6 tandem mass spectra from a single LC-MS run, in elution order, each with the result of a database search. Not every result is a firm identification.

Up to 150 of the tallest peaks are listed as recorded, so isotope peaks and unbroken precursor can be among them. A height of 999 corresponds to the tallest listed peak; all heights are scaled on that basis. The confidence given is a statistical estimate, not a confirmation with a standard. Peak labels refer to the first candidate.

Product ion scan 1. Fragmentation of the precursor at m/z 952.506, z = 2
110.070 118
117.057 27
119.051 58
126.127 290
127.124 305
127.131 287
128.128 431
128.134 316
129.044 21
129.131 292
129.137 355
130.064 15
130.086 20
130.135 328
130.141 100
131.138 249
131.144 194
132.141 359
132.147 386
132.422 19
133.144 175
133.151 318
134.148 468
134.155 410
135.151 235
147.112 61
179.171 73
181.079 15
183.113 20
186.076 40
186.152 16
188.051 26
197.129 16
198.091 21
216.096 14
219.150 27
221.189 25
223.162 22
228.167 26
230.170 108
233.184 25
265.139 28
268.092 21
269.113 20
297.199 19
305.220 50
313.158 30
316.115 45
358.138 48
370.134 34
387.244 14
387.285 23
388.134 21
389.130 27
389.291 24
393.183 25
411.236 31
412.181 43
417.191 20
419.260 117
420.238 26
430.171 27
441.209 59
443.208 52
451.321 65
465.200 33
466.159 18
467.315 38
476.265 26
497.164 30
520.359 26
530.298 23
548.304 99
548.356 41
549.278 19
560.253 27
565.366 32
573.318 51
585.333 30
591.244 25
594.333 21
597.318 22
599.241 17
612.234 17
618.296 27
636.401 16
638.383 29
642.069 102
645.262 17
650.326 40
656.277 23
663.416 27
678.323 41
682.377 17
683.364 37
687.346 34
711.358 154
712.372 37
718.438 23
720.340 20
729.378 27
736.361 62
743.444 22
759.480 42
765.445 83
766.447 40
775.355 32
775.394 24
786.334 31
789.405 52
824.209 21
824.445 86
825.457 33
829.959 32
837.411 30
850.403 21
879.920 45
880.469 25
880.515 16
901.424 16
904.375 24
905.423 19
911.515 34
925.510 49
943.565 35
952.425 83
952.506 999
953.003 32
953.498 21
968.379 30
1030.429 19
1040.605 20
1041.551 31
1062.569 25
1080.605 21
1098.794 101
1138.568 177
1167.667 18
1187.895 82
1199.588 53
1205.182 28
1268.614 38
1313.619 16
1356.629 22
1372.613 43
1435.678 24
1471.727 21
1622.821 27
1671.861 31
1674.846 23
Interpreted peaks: y1 +K[TMTpro] 451.321, y2 +N 565.366, y3 +A 636.401, y4 +E 765.445, y5 +D 880.469, y6^2 +A 476.265, b1 +[TMTpro]-N 419.260, b2 +E 548.304, b3 +Y 711.358, b4 +L 824.445, b7 +QAD 1138.568, b2-H2O 530.298, b10-NH3 1435.678, a3 683.364, internal-ADE 316.115, reporter 126.127, reporter 127.124, reporter 127.131, reporter 128.128, reporter 128.134, reporter 129.131, reporter 129.137, reporter 130.135, reporter 130.141, reporter 131.138, reporter 131.144, reporter 132.141, reporter 132.147, reporter 133.144, reporter 133.151, reporter 134.148, reporter 134.155, reporter 135.151, y4 M+1 766.447
Proposed sequence: [TMTpro]-NEYLQADEANK[TMTpro] at M+1
Confidence: 0.99
Intensity explained: 58%
From protein: E3 ubiquitin-protein ligase RNF14 (RNF14, Q9UBS8)
Position in protein: 362-372

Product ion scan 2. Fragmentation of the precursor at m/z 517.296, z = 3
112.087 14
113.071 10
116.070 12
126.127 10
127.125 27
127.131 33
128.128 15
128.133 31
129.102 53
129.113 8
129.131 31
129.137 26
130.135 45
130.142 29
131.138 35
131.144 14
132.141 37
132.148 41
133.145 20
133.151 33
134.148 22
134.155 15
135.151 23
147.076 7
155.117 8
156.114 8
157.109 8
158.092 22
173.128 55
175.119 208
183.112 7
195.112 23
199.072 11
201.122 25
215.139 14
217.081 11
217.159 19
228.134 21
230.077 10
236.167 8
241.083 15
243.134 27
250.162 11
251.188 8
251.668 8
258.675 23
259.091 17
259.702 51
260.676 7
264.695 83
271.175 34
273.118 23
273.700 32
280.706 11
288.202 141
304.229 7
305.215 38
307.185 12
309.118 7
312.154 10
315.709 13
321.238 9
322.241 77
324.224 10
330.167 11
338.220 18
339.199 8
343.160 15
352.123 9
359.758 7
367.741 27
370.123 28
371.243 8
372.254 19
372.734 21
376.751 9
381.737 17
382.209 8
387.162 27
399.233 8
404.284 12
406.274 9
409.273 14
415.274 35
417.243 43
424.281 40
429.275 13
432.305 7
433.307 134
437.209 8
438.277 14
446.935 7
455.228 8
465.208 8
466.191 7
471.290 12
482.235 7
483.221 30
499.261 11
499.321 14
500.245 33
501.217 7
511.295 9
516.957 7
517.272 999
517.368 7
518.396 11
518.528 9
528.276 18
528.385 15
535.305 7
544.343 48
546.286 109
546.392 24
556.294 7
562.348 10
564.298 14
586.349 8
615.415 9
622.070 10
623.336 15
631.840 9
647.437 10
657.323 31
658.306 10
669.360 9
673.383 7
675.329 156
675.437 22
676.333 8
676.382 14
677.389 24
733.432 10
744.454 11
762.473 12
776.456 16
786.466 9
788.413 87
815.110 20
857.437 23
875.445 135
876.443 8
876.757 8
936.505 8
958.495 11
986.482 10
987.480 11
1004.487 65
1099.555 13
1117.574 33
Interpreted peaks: y1 +R 175.119, y2 +I 288.202, y3 +E 417.243, y4 +E 546.286, y5 +E 675.329, y6 +L 788.413, y7 +S 875.445, y8 +E 1004.487, y9 +I 1117.574, b1 +[TMTpro]-K 433.307, b1^2 217.159, b2 +I 546.392, b2^2 273.700, b3 +E 675.437, b3^2 338.220, b4 +S 762.473, b4^2 381.737, b5^2 +L 438.277, b8^2 +EEE 631.840, y1-H2O 157.109, y1-NH3 158.092, y2-NH3 271.175, y3-H2O 399.233, y4-H2O 528.276, y5-H2O 657.323, y5-NH3 658.306, y7-H2O 857.437, y8-H2O 986.482, y9-H2O 1099.555, b2-H2O 528.385, b2-H2O^2 264.695, b4-H2O 744.454, b4-H2O^2 372.734, b5-H2O^2 429.275, a3 647.437, prec-H2O^3 511.295, internal-SL-CO 173.128, internal-SL-H2O 183.112, internal-ES-H2O 199.072, internal-SL 201.122, internal-IE-CO 215.139, internal-ES 217.081, internal-EE-H2O 241.083, internal-IE 243.134, internal-EE 259.091, internal-IES-H2O 312.154, internal-IES 330.167, internal-LEEE 501.217, imm. R-NH3 112.087, imm. R 129.113, cleaved tag 305.215, reporter 126.127, reporter 127.125, reporter 127.131, reporter 128.128, reporter 128.133, reporter 129.131, reporter 129.137, reporter 130.135, reporter 130.142, reporter 131.138, reporter 131.144, reporter 132.141, reporter 132.148, reporter 133.145, reporter 133.151, reporter 134.148, reporter 134.155, reporter 135.151, y5 M+1 676.333, y7 M+1 876.443, y8-H2O M+1 987.480
Proposed sequence: [TMTpro]-KIESLEEEIR
Confidence: 0.99
Intensity explained: 53%
From protein: Glial fibrillary acidic protein (GFAP, P14136)
Position in protein: 189-198

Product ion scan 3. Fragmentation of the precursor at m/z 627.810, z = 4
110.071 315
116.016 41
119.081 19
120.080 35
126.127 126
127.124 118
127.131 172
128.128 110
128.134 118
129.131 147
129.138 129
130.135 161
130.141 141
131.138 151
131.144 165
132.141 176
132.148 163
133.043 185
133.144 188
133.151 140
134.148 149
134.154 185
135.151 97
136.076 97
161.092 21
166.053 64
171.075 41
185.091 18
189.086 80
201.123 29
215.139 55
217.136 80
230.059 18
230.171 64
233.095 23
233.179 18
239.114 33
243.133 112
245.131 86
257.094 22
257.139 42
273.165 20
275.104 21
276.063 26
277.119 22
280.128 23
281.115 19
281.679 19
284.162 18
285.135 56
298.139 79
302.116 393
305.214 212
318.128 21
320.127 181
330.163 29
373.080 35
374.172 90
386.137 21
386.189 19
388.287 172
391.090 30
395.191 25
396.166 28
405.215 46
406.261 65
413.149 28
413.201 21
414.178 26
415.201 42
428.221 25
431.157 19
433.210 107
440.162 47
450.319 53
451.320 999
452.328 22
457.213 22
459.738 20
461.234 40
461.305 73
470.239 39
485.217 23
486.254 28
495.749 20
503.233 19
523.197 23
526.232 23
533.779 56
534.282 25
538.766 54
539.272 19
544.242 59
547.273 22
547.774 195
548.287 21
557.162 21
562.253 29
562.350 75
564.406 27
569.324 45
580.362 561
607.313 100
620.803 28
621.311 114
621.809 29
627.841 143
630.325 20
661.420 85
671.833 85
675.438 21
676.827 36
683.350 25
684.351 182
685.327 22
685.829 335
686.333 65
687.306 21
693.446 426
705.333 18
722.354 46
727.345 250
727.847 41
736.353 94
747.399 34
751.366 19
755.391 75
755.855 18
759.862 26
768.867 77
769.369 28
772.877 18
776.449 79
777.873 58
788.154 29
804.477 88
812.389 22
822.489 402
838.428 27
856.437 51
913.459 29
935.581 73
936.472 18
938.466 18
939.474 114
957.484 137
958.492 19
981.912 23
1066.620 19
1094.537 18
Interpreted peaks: y1 +K[TMTpro] 451.320, y2 +I 564.406, y3 +D[Dehydrated] 661.420, y4 +D 776.449, y5 +C[Carbamidomethyl] 936.472, b1 +[TMTpro]-T 406.261, b2 +Y 569.324, b3 +D 684.351, b4 +A 755.391, b5 +T 856.437, b6 +T 957.484, b7 +H 1094.537, b7^2 547.774, b8^2 +F 621.311, b9^2 +E 685.829, b10^2 +T 736.353, y5-H2O^2 459.738, b5-H2O 838.428, b6-H2O 939.474, b7-H2O^2 538.766, b9-H2O^2 676.827, b10-H2O^2 727.345, b11-H2O^2 777.873, internal-C[Carbamidomethyl]DD[Dehydrated] 373.080, internal-HFE-H2O 396.166, internal-HFE 414.178, imm. H 110.071, imm. F 120.080, imm. C(cam) 133.043, imm. Y 136.076, cleaved tag 305.214, reporter 126.127, reporter 127.124, reporter 127.131, reporter 128.128, reporter 128.134, reporter 129.131, reporter 129.138, reporter 130.135, reporter 130.141, reporter 131.138, reporter 131.144, reporter 132.141, reporter 132.148, reporter 133.144, reporter 133.151, reporter 134.148, reporter 134.154, reporter 135.151, b7-H2O^2 M+1 539.272, b8^2 M+1 621.809, b9^2 M+1 686.333, b10-H2O^2 M+1 727.847, b6 M+1 958.492
Proposed sequence: [TMTpro]-TYDATTHFETTC[Carbamidomethyl]DD[Dehydrated]IK[TMTpro]
Confidence: 0.65
Lower-ranked matches: [TMTpro]-TYDATTHFETT[Dehydrated]C[Carbamidomethyl]DDIK[TMTpro] 0.05; [TMTpro]-TYDATTHFET[Dehydrated]TC[Carbamidomethyl]DDIK[TMTpro] 0.05; [TMTpro]-TYDATTHFETTC[Carbamidomethyl]D[Dehydrated]DIK[TMTpro] 0.05
Localization is not certain.
From protein: Rab GDP dissociation inhibitor beta (GDI2, P50395)
Position in protein: 403-418

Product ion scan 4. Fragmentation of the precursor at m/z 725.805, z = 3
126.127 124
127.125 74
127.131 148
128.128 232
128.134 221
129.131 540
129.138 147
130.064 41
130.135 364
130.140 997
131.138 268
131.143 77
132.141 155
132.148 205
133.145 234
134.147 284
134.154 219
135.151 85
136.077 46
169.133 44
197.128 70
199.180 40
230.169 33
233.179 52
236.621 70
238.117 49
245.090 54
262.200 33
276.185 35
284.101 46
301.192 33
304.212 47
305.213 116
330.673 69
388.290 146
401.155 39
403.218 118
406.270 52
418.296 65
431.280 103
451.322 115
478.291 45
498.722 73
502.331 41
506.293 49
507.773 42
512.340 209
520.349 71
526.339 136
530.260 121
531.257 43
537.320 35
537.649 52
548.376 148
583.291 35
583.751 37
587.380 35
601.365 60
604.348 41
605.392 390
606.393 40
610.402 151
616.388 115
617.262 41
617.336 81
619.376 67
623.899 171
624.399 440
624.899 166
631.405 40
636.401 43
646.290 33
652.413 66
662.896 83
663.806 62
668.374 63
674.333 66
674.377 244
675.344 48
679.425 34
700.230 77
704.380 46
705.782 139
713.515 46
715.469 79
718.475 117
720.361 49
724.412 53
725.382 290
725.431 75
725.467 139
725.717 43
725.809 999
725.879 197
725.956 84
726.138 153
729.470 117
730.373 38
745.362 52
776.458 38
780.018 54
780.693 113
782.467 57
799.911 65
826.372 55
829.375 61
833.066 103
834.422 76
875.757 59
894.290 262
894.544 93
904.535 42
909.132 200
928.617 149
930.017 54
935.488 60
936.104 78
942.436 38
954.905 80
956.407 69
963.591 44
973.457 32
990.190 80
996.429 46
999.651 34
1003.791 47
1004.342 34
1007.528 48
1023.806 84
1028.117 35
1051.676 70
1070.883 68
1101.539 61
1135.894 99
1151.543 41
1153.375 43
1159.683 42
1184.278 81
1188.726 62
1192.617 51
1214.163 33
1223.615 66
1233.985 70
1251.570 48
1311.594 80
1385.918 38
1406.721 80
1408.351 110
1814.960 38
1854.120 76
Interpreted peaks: y1 +K[TMTpro] 451.322, y2 +P 548.376, y3 +G 605.392, y4 +I 718.475, y6 +PL 928.617, b2 +[TMTpro]-SN 506.293, b3 +L 619.376, b4 +K[TMTpro] 1051.676, b4^2 526.339, b6^2 +PV 624.399, b8^2 +PL 729.470, y3-H2O 587.380, b3-H2O 601.365, a2 478.291, prec^3 725.809, internal-PVPLI 520.349, cleaved tag 305.213, reporter 126.127, reporter 127.125, reporter 127.131, reporter 128.128, reporter 128.134, reporter 129.131, reporter 129.138, reporter 130.135, reporter 130.140, reporter 131.138, reporter 131.143, reporter 132.141, reporter 132.148, reporter 133.145, reporter 134.147, reporter 134.154, reporter 135.151, y3 M+1 606.393, b6^2 M+1 624.899, prec^3 M+1 726.138
Proposed sequence: [TMTpro]-SNLK[TMTpro]PVPLIGPK[TMTpro]
Confidence: 0.99
Intensity explained: 49%
From protein: Saccharopine dehydrogenase-like oxidoreductase (SCCPDH, Q8NBX0)
Position in protein: 217-228

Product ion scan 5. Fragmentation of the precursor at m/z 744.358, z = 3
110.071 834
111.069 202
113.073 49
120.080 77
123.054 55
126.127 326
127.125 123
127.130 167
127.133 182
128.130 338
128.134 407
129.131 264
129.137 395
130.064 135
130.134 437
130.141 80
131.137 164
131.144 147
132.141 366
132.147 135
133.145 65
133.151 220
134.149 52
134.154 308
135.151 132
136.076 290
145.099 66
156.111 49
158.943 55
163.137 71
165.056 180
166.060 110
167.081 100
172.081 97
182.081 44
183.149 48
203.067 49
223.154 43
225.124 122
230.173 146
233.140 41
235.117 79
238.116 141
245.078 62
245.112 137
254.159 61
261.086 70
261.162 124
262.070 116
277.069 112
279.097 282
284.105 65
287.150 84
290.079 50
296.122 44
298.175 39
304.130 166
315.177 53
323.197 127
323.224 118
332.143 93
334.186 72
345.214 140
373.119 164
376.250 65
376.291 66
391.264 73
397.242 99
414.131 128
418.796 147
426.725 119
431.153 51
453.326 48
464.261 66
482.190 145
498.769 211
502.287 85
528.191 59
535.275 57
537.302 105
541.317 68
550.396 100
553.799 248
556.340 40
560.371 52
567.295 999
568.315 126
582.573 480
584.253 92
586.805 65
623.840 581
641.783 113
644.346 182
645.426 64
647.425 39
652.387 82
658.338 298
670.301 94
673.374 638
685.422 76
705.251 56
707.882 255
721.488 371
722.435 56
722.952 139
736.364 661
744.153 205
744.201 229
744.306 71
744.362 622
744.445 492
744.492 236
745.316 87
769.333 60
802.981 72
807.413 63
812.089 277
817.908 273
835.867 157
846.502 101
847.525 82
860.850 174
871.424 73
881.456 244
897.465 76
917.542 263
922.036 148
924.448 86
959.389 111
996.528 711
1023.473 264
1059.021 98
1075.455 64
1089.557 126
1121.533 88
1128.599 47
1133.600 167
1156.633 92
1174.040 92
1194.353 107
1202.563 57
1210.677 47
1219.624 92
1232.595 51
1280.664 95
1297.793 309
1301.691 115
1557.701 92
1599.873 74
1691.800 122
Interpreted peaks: y1 +Y 182.081, y2 +N 296.122, b5 897.465, b6 +V 996.528, b7 +H 1133.600, b7^2 567.295, b8^2 +L 623.840, b9^2 +V 673.374, b11^2 +C[Carbamidomethyl]E 817.908, y2-NH3 279.097, b13-NH3^2 924.448, prec^3 744.362, internal-NVHL 464.261, imm. H 110.071, imm. Y 136.076, reporter 126.127, reporter 127.125, reporter 127.130, reporter 127.133, reporter 128.130, reporter 128.134, reporter 129.131, reporter 129.137, reporter 130.134, reporter 130.141, reporter 131.137, reporter 131.144, reporter 132.141, reporter 132.147, reporter 133.145, reporter 133.151, reporter 134.149, reporter 134.154, reporter 135.151
Proposed sequence: [TMTpro]-YLSDNVHLVC[Carbamidomethyl]EETANY
Confidence: 0.60

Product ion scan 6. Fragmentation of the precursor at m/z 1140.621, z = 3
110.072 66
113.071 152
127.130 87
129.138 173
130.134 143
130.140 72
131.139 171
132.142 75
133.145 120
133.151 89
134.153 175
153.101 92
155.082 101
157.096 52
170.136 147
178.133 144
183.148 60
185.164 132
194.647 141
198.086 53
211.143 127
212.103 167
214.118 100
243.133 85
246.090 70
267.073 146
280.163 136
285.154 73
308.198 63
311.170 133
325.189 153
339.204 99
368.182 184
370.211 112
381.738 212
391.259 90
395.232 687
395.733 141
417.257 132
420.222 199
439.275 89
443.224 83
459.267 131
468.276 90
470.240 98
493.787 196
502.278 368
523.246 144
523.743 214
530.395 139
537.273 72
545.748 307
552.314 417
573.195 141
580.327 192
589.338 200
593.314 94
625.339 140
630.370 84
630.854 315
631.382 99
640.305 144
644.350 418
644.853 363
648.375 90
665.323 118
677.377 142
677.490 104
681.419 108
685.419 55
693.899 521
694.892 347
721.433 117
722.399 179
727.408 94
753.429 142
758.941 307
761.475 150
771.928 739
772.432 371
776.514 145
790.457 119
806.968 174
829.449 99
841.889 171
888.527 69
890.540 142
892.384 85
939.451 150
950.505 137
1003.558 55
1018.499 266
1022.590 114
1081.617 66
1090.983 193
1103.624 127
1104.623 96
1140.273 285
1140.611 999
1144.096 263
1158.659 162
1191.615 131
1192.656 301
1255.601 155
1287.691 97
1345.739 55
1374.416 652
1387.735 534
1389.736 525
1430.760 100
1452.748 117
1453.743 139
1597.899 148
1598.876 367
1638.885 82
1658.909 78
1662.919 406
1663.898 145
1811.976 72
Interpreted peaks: y4 420.222, y9^2 523.246, y11 +PL 1255.601, b1 +[TMTpro]-Y 468.276, b4^2 +AHL 395.232, b5 +V 888.527, b6 +D 1003.558, b6^2 502.278, b8^2 +VG 580.327, b9 +Q 1287.691, b9^2 644.350, b10^2 +V 693.899, b11^2 +G 722.399, b12^2 +V 771.928, b18^2 1081.617, y11-CH4SO 1191.615, y13-CH4SO 1387.735, y27-H2O^2 1430.760, b13-H2O 1638.885, a3 648.375, internal-VGQ 285.154, internal-PIP 308.198, internal-NVP 311.170, internal-VGVN 370.211, imm. H 110.072, reporter 127.130, reporter 129.138, reporter 130.134, reporter 130.140, reporter 131.139, reporter 132.142, reporter 133.145, reporter 133.151, reporter 134.153, b4^2 M+1 395.733, y9^2 M+1 523.743, b9^2 M+1 644.853, b12^2 M+1 772.432
Proposed sequence: [TMTpro]-YAHLVDVGQVGVNVPIPVPLPM[Oxidation]FSFTGSR at M+3
Confidence: 0.75
Lower-ranked matches: [TMTpro]-YAHLVDVGQVGVNVPIPVPLP[Oxidation]MFSFTGSR at M+3 0.05
Localization is not certain.
From protein: Methylmalonate-semialdehyde/malonate-semialdehyde dehydrogenase [acylating], mitochondrial (ALDH6A1, Q02252)
Position in protein: 460-488

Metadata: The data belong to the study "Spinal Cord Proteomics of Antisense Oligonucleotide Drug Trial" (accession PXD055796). Organism(s): Homo sapiens. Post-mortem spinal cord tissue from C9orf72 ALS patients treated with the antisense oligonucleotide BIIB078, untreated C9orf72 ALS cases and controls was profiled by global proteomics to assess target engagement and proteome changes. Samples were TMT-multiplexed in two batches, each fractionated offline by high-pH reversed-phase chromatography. Experimental condition: run type: fraction series; material: spinal cord tissue; extract: high-pH reversed-phase peptide fraction; fraction: 54. Enzymatic digestion was performed using trypsin. Fragmentation was carried out by HCD, with Orbitrap Astral as the instrument.